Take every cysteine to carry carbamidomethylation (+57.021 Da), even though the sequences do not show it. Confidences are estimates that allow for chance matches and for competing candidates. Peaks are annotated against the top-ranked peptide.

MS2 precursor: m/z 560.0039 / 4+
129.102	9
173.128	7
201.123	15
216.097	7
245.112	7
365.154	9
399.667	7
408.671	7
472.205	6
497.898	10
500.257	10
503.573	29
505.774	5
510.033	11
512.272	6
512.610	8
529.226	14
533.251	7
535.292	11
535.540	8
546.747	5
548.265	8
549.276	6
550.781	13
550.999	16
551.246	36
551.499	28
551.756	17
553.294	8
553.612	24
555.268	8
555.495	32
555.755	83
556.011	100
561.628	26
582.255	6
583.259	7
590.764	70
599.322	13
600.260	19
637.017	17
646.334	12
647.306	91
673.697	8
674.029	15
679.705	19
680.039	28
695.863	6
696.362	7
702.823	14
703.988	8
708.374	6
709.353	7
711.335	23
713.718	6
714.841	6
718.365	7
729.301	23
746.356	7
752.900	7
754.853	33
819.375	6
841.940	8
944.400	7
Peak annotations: [(533.251, "y9^2+"), (590.764, "y10^2+"), (647.306, "y11^2+"), (711.335, "y12^2+"), (754.853, "y13^2+"), (503.573, "y13^3+"), (819.375, "y14^2+"), (472.205, "b4"), (529.226, "b5"), (600.260, "b6"), (729.301, "b7"), (944.400, "b9"), (129.102, "y1-H2O"), (702.823, "y12-NH3^2+"), (582.255, "b6-H2O"), (216.097, "a2"), (555.495, "precursor-H2O^4+"), (555.755, "precursor-NH3^4+"), (556.011, "precursor-NH3^4+ M+1")]
Top candidate: QDVEGAESQLDEDEHGLHTK, 90%
Mods: none | Formula: C91H141N27O39 | Precursor error: -0.7 ppm | Share of listed intensity explained: 53% | Backbone bonds with an ion: 8 of 19

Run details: Sample details: run type: standard. Tandem mass spectra were obtained by HCD. Source: synthetic peptides.